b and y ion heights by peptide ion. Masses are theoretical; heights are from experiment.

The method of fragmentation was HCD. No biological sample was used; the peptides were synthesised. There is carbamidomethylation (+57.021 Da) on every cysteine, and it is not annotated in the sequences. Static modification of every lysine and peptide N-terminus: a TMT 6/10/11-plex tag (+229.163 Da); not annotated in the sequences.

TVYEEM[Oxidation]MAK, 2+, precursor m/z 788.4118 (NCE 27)
{331.218, 640} <b1>
{376.276, 650} <y1>
{430.286, 1000} <b2>
{447.313, 310} <y2>
{578.353, 310} <y3>
{593.350, 410} <b3>
{722.392, 600} <b4>
{725.389, 330} <y4>
{851.435, 440} <b5>
{854.431, 410} <y5>
{983.474, 270} <y6>
{1129.511, 160} <b7>
{1146.537, 500} <y7>
{1245.606, 230} <y8>

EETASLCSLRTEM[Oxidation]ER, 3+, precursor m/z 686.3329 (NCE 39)
{175.119, 1000} <y1>
{304.162, 190} <y2>
{359.213, 270} <b1>
{419.198, 20} <y6^2+>
{451.197, 50} <y3>
{475.740, 20} <y7^2+>
{488.255, 300} <b2>
{580.240, 20} <y4>
{589.303, 280} <b3>
{599.271, 40} <y9^2+>
{660.340, 510} <b4>
{688.856, 130} <b10^2+>
{739.380, 70} <b11^2+>
{747.372, 720} <b5>
{785.372, 20} <y13^2+>
{803.901, 240} <b12^2+>
{849.893, 20} <y14^2+>
{860.456, 200} <b6>
{877.419, 40} <b13^2+>
{941.940, 40} <b14^2+>
{1020.487, 80} <b7>
{1107.519, 40} <b8>
{1220.603, 40} <b9>

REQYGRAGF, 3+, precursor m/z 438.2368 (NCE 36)
{166.086, 500} <y1>
{193.639, 110} <b1^2+>
{223.108, 210} <y2>
{258.161, 110} <b2^2+>
{322.190, 100} <b3^2+>
{403.722, 70} <b4^2+>
{432.232, 240} <b5^2+>
{507.267, 1000} <y5>
{510.283, 60} <b6^2+>
{515.314, 280} <b2>
{670.331, 490} <y6>
{798.389, 120} <y7>
{863.457, 110} <b5>
{927.432, 170} <y8>

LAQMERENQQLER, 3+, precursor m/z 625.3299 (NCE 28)
{175.119, 990} <y1>
{304.162, 80} <y2>
{343.254, 160} <b1>
{414.291, 150} <b2>
{417.246, 90} <y3>
{479.771, 180} <b6^2+>
{536.778, 520} <y8^2+>
{542.350, 290} <b3>
{544.292, 150} <b7^2+>
{545.304, 110} <y4>
{601.313, 300} <b8^2+>
{665.343, 260} <b9^2+>
{666.820, 40} <y10^2+>
{673.390, 210} <b4>
{729.372, 460} <b10^2+>
{730.849, 60} <y11^2+>
{766.368, 240} <y12^2+>
{785.914, 320} <b11^2+>
{787.406, 140} <y6>
{802.433, 190} <b5>
{850.435, 1000} <b12^2+>

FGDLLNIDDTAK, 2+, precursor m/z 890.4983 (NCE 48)
{376.276, 200} <y1>
{377.239, 130} <b1>
{434.260, 90} <b2>
{447.313, 100} <y2>
{548.361, 110} <y3>
{549.287, 1000} <b3>
{662.371, 170} <b4>
{663.387, 70} <y4>
{775.455, 70} <b5>
{778.414, 20} <y5>
{889.498, 70} <b6>